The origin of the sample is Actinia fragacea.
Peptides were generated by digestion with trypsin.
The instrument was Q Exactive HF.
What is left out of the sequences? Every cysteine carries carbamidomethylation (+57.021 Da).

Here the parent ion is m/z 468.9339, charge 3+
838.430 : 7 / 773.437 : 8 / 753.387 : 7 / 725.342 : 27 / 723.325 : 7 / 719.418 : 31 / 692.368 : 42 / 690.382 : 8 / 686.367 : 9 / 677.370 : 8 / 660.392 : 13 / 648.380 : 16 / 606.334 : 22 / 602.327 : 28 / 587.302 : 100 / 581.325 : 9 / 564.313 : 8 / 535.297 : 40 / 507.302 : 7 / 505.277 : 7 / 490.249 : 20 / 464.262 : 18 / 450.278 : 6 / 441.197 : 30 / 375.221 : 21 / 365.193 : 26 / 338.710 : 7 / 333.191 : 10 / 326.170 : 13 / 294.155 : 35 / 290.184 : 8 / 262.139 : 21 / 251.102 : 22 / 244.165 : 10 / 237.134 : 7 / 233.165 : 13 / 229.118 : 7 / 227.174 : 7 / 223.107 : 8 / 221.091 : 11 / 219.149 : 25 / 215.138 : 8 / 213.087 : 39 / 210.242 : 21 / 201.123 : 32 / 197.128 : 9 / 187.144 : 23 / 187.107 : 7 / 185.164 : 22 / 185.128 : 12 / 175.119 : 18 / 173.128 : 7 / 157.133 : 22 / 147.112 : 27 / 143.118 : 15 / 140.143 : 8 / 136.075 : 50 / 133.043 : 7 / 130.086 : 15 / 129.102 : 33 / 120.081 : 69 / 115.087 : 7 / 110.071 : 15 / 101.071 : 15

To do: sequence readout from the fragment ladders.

The precursor ion (m/z 468.9339, charge 3+) has a neutral mass of 1403.780 Da.

Beginning at water plus a proton (19.018), read the y ions from the C-terminus:
y1 147.112: +128.094 = K
y2 262.139: +115.027 = D
y3 375.221: +113.082 = L/I
y4 490.249: +115.028 = D
y5 587.302: +97.053 = P
y6 686.367: +99.065 = V
From the end of the y ladder to the whole peptide (MH+): 718.42 = a gap, left open

b-ion ladder, read starting at the N-terminus, from a single proton (1.007):
b? 365.193: +364.186 = a gap, left open
b? 464.262: +99.069 = V
b? 535.297: +71.035 = A
b? 648.380: +113.083 = L/I
b? 719.418: +71.038 = A

Together the steps give {364.186}VALAVPDLDK, with each open stretch written as its mass. Read L as L or I.

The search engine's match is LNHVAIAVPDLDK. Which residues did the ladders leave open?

364.186 Da is LNH, whose residues add up to 364.186.
Whole peptide: calculated 1403.777 Da, measured 1403.780.

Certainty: 99%
Assignments:
y1 +K	147.11
y2 +D	262.14
y3 +L	375.22
y4 +D	490.25
y5 +P	587.30
y5^2+	294.16
y6 +V	686.37
b3 +LNH	365.19
b4 +V	464.26
b5 +A	535.30
b6 +I	648.38
b7 +A	719.42
y1-18	129.10
y1-17	130.09
a5	507.30
PDL internal	326.17
PDLD internal	441.20
imm H	110.07